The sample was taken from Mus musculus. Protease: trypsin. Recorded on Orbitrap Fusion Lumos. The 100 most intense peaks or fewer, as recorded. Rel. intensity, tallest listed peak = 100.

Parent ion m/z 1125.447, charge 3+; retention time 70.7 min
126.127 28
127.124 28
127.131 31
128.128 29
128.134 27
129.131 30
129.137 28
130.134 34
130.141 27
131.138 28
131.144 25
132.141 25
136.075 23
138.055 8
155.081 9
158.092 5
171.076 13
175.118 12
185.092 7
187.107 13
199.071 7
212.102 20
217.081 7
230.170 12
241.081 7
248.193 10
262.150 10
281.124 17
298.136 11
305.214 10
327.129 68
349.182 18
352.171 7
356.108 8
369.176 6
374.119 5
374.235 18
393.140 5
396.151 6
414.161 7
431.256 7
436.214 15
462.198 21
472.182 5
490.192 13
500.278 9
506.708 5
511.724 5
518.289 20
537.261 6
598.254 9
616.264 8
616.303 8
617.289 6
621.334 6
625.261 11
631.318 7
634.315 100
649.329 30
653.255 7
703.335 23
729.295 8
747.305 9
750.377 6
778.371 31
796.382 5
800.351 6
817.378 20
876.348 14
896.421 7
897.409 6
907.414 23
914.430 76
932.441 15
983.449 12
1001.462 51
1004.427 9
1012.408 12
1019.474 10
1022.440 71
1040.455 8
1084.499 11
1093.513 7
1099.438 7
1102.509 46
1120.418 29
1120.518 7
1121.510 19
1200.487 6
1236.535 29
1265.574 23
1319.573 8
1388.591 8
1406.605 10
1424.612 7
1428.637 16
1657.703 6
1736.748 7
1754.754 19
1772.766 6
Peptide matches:
* (tmtpro)-S(ph)GSMEEDVDTSPGGDYYTSPNS(ph)PTSSSR - probable
* (tmtpro)-SGS(ph)MEEDVDTSPGGDYYTSPNS(ph)PTSSSR - unlikely
The site of the modification is ambiguous.
Formula: C125[13C]7H203N33[15N]2O62P2S
Calculated mass: 3373.3179 Da
Intensity explained: 80%
Cleavages seen: 13 of 27
From protein: Nuclear factor 1 C-type (Nfic, P70255)
Location: 284-311
Protein's organism: Mus musculus
Neutral mass: 3373.319 Da
Fragment assignments under the best match: 175.118 y1, 262.150 y2, 349.182 y3, 436.214 y4, 537.261 y5, 634.315 y6, 1012.408 y9, 506.708 y9++, 1099.438 y10, 1200.487 y11, 616.264 b3, 747.305 b4, 876.348 b5, 1120.418 b7, 158.092 y1-NH3, 616.303 y6-H2O, 617.289 y6-NH3, 703.335 y7-H3PO4, 352.171 y7-H3PO4++, 817.378 y8-H3PO4, 914.430 y9-H3PO4, 1001.462 y10-H3PO4, 1102.509 y11-H3PO4, 1265.574 y12-H3PO4, 1428.637 y13-H3PO4, 1657.703 y16-H3PO4, 1754.754 y17-H3PO4, 431.256 b2-H3PO4, 518.289 b3-H3PO4, 598.254 b3-H2O, 649.329 b4-H3PO4, 729.295 b4-H2O, 778.371 b5-H3PO4, 907.414 b6-H3PO4, 1022.440 b7-H3PO4, 1121.510 b8-H3PO4, 1236.535 b9-H3PO4, 1424.612 b11-H3PO4, 155.081 int PG, 185.092 int SP, 199.071 int DT-H2O, 212.102 int PN, 217.081 int DT, 327.129 int PGGD, 356.108 int EED-H2O, 374.119 int EED, 393.140 int GGDY, 490.192 int PGGDY, 653.255 int PGGDYY, 136.075 Y immonium, 305.214 intact tag, 126.127 reporter ion, 127.124 reporter ion, 127.131 reporter ion, 128.128 reporter ion, 128.134 reporter ion, 129.131 reporter ion, 129.137 reporter ion, 130.134 reporter ion, 130.141 reporter ion, 131.138 reporter ion, 131.144 reporter ion, 132.141 reporter ion